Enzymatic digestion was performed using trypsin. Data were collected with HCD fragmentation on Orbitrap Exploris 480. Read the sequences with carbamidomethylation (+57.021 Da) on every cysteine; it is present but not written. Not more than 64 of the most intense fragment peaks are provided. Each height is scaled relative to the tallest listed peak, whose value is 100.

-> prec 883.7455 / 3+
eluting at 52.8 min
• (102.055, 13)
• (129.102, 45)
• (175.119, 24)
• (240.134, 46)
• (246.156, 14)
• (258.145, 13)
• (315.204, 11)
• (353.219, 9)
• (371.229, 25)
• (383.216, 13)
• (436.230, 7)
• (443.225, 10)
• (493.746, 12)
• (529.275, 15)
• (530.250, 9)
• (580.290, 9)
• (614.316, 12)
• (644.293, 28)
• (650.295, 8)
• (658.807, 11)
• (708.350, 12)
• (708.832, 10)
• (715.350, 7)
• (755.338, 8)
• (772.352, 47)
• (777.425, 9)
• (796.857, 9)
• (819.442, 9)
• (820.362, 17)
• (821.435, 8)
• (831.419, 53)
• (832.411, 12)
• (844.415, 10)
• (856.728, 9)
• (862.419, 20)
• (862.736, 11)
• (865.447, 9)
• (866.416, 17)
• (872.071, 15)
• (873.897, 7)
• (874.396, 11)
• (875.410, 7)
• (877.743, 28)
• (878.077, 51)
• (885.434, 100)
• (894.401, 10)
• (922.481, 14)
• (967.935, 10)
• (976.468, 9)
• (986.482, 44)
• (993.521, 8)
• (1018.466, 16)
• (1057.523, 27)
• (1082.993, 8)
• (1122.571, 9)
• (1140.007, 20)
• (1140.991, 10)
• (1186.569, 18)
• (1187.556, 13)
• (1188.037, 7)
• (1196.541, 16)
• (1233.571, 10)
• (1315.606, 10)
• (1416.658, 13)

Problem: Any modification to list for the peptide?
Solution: Yes. Modification entry: oxidation on M19.

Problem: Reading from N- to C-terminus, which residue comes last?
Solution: R = arginine.

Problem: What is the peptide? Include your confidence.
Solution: EKLNETFNQETEEATLQNM(+15.99)HAR
Conf.: very high
Alternative assignments: none in contention

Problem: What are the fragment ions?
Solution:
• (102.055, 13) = a1
• (129.102, 45) = unknown
• (175.119, 24) = y1
• (240.134, 46) = b2-H2O
• (246.156, 14) = y2
• (258.145, 13) = b2
• (315.204, 11) = unknown
• (353.219, 9) = b3-H2O
• (371.229, 25) = b3
• (383.216, 13) = y3
• (436.230, 7) = unknown
• (443.225, 10) = y7++
• (493.746, 12) = y8++
• (529.275, 15) = unknown
• (530.250, 9) = y4
• (580.290, 9) = unknown
• (614.316, 12) = b5
• (644.293, 28) = y5
• (650.295, 8) = unknown
• (658.807, 11) = b11-H2O++
• (708.350, 12) = y6-CH4SO
• (708.832, 10) = y12++
• (715.350, 7) = unknown
• (755.338, 8) = unknown
• (772.352, 47) = y6
• (777.425, 9) = unknown
• (796.857, 9) = b13++
• (819.442, 9) = unknown
• (820.362, 17) = unknown
• (821.435, 8) = y7-CH4SO
• (831.419, 53) = unknown
• (832.411, 12) = unknown
• (844.415, 10) = b7-H2O
• (856.728, 9) = unknown
• (862.419, 20) = b7
• (862.736, 11) = unknown
• (865.447, 9) = unknown
• (866.416, 17) = unknown
• (872.071, 15) = unknown
• (873.897, 7) = b15-H2O++
• (874.396, 11) = b15-NH3++
• (875.410, 7) = unknown
• (877.743, 28) = precursor-H2O+++
• (878.077, 51) = precursor-NH3+++
• (885.434, 100) = y7
• (894.401, 10) = y15++
• (922.481, 14) = y8-CH4SO
• (967.935, 10) = y16++
• (976.468, 9) = b8
• (986.482, 44) = y8
• (993.521, 8) = y9-CH4SO
• (1018.466, 16) = y17++
• (1057.523, 27) = y9
• (1082.993, 8) = y18++
• (1122.571, 9) = y10-CH4SO
• (1140.007, 20) = y19++
• (1140.991, 10) = unknown
• (1186.569, 18) = y10
• (1187.556, 13) = y20-H2O++
• (1188.037, 7) = y20-NH3++
• (1196.541, 16) = y20++
• (1233.571, 10) = b10
• (1315.606, 10) = y11
• (1416.658, 13) = y12